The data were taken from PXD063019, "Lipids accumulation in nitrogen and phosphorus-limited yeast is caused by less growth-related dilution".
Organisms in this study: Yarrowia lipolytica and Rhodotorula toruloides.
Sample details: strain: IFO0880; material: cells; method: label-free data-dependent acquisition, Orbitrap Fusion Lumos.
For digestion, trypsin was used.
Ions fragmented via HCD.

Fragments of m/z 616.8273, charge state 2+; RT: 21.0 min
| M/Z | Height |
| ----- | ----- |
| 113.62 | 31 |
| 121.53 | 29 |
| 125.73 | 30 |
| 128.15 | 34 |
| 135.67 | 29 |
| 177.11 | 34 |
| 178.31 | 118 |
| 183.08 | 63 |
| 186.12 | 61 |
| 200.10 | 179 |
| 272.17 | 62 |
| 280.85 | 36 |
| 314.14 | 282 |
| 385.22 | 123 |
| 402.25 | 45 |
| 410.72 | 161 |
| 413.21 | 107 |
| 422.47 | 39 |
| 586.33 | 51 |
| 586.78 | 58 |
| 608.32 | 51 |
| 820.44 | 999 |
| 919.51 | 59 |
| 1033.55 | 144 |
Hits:
#1 AQNVPHSNIPR [99%]
Modified residues: none
Molecular formula: C52H85N19O16
Calculated mass: 1231.6422 Da
Precursor error: -1.7 ppm
Precursor neutral mass: 1231.640 Da
Order taken from the database: A1-Q2, P5-H6, S7-I9, P10-R11
Labelled peaks:
b2-NH3	183.08
b2	200.10
y2	272.17
b3	314.14
a4	385.22
y7++	410.72
b4	413.21
y5	586.33
precursor-NH3++	608.32
y7	820.44
y8	919.51
y9	1033.55